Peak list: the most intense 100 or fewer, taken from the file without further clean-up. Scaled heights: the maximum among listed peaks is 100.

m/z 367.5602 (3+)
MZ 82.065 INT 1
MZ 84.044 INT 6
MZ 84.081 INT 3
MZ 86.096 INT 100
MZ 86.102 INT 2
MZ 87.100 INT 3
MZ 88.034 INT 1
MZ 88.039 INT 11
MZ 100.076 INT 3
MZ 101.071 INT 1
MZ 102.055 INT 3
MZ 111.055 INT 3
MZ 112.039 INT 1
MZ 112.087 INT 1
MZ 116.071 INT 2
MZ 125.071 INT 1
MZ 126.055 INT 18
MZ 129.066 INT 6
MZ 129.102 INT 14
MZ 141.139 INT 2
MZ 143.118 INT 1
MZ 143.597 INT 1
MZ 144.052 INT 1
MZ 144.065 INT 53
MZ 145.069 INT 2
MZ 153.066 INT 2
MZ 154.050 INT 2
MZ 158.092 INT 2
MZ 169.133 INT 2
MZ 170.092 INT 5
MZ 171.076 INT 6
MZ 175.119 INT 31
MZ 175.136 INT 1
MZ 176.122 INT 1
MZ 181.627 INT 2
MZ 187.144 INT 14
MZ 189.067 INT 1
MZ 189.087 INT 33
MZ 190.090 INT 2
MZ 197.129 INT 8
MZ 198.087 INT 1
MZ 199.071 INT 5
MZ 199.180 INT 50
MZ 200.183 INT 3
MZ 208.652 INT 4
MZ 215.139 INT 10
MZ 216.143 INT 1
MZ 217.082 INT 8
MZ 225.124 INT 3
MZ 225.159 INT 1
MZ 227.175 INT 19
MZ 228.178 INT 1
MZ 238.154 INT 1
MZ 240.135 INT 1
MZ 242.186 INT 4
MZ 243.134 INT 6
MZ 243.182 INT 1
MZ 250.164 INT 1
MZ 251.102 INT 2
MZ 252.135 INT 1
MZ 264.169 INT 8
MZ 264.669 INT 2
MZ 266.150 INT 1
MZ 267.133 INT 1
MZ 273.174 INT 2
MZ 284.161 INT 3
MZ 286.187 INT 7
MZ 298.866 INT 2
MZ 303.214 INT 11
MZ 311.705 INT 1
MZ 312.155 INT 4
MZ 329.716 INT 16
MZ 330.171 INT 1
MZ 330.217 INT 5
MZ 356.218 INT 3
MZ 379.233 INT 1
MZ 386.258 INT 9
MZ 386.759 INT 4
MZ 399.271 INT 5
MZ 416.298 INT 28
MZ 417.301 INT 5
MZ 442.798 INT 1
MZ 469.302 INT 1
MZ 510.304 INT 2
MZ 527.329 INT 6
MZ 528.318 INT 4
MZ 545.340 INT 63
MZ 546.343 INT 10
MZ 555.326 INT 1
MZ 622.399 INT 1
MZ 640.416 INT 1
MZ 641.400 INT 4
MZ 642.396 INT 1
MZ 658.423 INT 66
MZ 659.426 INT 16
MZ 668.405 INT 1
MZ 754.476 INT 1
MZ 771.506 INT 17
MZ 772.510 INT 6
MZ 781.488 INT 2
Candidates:
* SELIIIKER, 95%
Mods: none | Molecular formula: C49H89N13O15 | Monoisotopic mass: 1099.6601 Da | Mass error: -1.2 ppm | Share of listed intensity explained: 68% | Neutral mass: 1099.659 Da
Peak assignments:
84.044: E-H2O immonium
84.081: K-NH3 immonium
86.096: L/I immonium
87.100: L/I immonium isotope
102.055: E immonium
112.087: R-NH3 immonium
158.092: y1-NH3
175.119: y1
176.122: y1 isotope
189.087: a2
190.090: a2 isotope
199.071: b2-H2O
199.180: internal LI-CO
200.183: internal LI-CO isotope
215.139: internal EL-CO
216.143: internal EL-CO isotope
217.082: b2
225.124: internal EL-H2O
227.175: internal LI
228.178: internal LI isotope
242.186: internal IK
243.134: internal EL
264.169: y4-H2O++
264.669: y4-H2O++ isotope
273.174: y4++
312.155: b3-H2O
329.716: y5++
330.217: y5++ isotope
356.218: internal ELI
386.258: y6++
386.759: y6++ isotope
442.798: y7++
469.302: internal ELII
527.329: y4-H2O
528.318: y4-NH3
545.340: y4
546.343: y4 isotope
640.416: y5-H2O
641.400: y5-NH3
658.423: y5
659.426: y5 isotope
754.476: y6-NH3
771.506: y6
772.510: y6 isotope

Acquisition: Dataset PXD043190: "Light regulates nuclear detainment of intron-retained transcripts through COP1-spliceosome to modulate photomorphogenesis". organism=Arabidopsis thaliana. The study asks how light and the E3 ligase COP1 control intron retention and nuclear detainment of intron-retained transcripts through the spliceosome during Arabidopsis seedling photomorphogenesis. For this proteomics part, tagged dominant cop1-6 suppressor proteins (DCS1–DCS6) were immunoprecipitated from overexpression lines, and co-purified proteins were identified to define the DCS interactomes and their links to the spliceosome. Experimental condition: genotype: DCS1 overexpression (YFP tag); treatment: immunoprecipitation bait DCS1 (YFP tag). Digestion of the proteins employed trypsin. MS instrument: Orbitrap Fusion | fragmentation: HCD.